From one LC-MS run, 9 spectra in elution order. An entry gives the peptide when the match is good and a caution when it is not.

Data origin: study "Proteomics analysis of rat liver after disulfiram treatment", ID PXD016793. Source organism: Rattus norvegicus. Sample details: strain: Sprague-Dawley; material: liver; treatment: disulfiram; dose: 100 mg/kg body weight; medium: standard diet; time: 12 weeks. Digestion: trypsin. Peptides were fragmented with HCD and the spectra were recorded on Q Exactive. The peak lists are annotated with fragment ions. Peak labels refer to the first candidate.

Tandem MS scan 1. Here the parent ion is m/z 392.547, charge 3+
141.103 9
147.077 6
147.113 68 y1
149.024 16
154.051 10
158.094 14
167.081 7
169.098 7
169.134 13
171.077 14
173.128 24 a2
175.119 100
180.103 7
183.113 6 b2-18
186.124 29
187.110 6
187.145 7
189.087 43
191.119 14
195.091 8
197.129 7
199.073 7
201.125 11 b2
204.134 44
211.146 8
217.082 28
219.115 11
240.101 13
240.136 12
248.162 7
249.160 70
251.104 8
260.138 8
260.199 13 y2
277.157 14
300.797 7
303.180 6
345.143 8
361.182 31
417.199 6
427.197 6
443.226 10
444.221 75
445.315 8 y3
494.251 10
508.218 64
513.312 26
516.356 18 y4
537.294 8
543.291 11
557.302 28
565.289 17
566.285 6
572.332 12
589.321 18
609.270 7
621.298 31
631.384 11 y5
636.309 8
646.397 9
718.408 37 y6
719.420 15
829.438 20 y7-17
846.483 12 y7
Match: ISEQSDAK[+57.0215]LK
Est. probability: 0.85
Competing matches: nothing close
Chemical formula: C49H86N14O19 | Theoretical neutral mass: 1174.6194 Da | Measured neutral mass: 1174.619 Da

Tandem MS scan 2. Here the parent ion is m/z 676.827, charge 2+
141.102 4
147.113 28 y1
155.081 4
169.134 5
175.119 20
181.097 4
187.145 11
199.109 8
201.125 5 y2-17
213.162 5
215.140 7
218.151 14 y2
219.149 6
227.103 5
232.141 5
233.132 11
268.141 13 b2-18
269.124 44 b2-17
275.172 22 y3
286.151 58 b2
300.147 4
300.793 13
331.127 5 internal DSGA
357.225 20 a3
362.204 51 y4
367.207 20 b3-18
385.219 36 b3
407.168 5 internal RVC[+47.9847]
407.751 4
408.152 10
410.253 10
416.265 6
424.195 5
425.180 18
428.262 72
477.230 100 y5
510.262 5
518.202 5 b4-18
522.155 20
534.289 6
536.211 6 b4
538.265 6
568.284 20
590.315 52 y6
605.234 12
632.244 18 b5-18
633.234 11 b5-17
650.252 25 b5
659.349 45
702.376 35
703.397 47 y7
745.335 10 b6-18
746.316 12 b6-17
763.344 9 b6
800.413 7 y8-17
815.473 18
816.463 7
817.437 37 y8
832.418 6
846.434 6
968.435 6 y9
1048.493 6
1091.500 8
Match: ERVC[+47.9847]NLIDSGAK
Est. probability: 0.90
Competing matches: nothing close
Chemical formula: C53H93N17O22S | Theoretical neutral mass: 1351.6402 Da | Measured neutral mass: 1351.639 Da

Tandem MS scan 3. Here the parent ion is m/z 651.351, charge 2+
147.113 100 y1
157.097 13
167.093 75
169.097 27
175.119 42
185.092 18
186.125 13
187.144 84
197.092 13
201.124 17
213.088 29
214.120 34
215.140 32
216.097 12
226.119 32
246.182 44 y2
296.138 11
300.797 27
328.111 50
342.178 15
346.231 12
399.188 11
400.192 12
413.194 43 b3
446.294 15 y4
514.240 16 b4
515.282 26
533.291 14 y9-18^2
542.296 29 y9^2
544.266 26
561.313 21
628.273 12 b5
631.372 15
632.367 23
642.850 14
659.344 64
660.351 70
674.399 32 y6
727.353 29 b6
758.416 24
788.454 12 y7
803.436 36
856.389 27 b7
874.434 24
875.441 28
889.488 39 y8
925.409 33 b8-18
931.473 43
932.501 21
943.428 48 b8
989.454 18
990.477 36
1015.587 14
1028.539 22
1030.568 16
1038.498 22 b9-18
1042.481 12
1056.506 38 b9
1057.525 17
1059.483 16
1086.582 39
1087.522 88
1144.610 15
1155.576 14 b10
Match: FAH[+57.0215]TNVESLVK
Est. probability: 0.40
Competing matches: nothing close
Measured neutral mass: 1300.687 Da

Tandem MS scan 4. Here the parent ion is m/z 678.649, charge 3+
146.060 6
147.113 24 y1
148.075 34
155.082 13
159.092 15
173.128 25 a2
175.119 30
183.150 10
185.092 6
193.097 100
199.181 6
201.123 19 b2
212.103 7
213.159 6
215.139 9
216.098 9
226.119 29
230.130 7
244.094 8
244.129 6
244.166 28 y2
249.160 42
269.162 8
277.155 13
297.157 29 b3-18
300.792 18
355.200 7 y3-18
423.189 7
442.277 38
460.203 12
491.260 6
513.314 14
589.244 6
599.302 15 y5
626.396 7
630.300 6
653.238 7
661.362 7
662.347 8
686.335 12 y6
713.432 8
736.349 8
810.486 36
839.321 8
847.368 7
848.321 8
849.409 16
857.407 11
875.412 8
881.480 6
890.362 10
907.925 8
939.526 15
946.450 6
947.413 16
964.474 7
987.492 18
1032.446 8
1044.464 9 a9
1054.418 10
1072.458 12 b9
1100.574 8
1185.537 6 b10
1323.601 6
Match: VTNEYNESLLYSPEEPK with a sodium ion in place of a proton (+21.982 Da); the site is not settled
Est. probability: 0.40
Competing matches: nothing close
Measured neutral mass: 2032.925 Da

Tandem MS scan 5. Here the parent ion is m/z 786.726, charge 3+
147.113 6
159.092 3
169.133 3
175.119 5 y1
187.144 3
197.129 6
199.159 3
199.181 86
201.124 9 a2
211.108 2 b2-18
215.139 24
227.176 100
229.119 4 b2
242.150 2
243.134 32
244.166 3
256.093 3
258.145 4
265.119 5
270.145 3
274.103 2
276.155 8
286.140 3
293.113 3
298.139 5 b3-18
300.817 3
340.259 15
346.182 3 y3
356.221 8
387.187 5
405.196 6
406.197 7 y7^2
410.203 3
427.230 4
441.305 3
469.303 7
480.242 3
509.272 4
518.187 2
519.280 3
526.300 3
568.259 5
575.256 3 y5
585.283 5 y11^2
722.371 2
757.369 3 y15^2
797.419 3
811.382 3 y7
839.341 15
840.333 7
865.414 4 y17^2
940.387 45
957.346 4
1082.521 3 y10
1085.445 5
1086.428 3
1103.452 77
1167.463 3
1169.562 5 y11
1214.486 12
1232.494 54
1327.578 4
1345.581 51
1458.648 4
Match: EVSVTIESSGTVSGTLHVNN[+0.9840]GNR
Est. probability: 0.75
Competing matches: EVSVTIESSGTVSGTLHVN[+0.9840]NGNR (confidence 0.10)
Measured neutral mass: 2357.156 Da

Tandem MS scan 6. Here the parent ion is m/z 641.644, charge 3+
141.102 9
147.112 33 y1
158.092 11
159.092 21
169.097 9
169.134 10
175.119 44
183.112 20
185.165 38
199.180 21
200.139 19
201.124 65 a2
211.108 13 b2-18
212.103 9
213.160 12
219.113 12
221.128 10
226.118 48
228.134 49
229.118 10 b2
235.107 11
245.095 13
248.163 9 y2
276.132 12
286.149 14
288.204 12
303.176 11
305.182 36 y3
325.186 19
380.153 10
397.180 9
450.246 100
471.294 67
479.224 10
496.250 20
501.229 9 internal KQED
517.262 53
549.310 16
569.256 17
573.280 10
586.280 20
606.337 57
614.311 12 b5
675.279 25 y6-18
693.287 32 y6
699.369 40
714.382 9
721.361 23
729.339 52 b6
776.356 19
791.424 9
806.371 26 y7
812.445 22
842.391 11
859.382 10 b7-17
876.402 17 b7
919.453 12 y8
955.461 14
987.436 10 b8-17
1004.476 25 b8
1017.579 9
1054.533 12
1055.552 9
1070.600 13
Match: DLKQEDFQLLC[+57.0215]P[+15.9949]DGTK
Est. probability: 0.70
Competing matches: nothing close
Measured neutral mass: 1921.910 Da

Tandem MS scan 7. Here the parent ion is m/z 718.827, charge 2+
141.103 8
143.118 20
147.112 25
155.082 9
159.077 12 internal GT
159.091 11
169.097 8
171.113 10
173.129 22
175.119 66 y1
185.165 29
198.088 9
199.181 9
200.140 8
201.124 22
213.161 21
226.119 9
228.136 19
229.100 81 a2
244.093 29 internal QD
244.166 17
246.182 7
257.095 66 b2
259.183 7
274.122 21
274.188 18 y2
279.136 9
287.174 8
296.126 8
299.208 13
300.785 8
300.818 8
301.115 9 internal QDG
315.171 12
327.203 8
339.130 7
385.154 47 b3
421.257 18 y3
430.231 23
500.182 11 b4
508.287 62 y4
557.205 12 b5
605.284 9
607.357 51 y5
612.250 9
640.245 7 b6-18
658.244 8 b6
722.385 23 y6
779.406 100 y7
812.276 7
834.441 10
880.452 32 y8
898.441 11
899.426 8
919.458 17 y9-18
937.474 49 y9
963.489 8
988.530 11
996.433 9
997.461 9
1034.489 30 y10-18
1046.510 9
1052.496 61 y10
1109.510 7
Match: C[+39.9949]LQDGTGDVSFVR
Est. probability: 0.75
Competing matches: nothing close
Measured neutral mass: 1435.639 Da

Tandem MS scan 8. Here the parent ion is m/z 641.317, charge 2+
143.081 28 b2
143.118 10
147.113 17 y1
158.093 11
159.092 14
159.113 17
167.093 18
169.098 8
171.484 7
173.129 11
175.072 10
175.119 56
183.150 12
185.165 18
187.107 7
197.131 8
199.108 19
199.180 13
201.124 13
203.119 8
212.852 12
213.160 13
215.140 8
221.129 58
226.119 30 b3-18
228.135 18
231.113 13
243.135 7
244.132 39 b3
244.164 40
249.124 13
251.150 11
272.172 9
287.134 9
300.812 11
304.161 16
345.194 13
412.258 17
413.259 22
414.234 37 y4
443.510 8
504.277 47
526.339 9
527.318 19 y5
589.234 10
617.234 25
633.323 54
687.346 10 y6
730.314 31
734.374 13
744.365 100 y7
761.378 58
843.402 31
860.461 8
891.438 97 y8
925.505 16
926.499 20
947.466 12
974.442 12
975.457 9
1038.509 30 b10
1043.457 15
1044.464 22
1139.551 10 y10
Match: AATFFGC[+57.0215]IGID[-18.0106]K
Est. probability: 0.50
Competing matches: nothing close
Measured neutral mass: 1280.619 Da

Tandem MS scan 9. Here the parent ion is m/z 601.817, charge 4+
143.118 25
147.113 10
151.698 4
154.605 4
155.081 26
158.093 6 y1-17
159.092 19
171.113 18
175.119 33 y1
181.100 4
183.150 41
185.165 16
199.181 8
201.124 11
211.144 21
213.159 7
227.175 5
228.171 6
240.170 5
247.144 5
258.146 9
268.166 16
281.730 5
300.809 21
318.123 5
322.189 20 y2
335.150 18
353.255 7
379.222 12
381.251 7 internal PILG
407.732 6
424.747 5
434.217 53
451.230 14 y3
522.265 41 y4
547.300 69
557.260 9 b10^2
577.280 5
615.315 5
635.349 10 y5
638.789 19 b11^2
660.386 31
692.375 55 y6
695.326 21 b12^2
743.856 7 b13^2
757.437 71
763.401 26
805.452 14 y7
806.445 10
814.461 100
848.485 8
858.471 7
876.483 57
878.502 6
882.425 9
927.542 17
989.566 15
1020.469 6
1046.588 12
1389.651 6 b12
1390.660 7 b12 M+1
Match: IAND[-18.0106]HSLNHEYLPILGLAEFR
Est. probability: 0.45
Competing matches: IANDHS[-18.0106]LNHEYLPILGLAEFR (confidence 0.20); IANDHSLNHE[-18.0106]YLPILGLAEFR (confidence 0.15)
Measured neutral mass: 2403.239 Da